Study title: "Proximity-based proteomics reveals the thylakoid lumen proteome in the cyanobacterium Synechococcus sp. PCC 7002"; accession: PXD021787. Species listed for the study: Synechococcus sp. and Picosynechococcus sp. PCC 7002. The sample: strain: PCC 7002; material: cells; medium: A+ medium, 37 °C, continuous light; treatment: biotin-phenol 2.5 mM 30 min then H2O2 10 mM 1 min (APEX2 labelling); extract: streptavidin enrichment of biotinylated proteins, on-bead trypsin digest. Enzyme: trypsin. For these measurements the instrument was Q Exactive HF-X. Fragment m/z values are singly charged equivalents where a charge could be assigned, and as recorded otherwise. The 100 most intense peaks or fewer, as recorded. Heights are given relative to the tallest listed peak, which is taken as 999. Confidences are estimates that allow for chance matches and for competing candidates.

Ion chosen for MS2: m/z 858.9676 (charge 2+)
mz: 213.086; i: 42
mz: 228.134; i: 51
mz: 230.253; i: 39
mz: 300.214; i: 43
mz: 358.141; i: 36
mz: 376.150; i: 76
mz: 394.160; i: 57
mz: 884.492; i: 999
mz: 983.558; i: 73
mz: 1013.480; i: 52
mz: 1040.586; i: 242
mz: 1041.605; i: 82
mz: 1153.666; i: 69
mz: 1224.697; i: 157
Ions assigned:
m/z 884.492: y_10
m/z 983.558: y_11
m/z 1040.586: y_12
m/z 1153.666: y_13
m/z 1224.697: y_14
m/z 394.160: b_3
m/z 213.086: b_2-H2O
m/z 376.150: b_3-H2O
m/z 228.134: internal AGV
Sequence: ETYVALGVPGASVAAGVR
Estimated probability: 90%
Molecular formula: C76H125N21O24
Explained intensity: 87%
Protein match: C-phycocyanin subunit beta (cpcB, P03944)
Residues: 115-132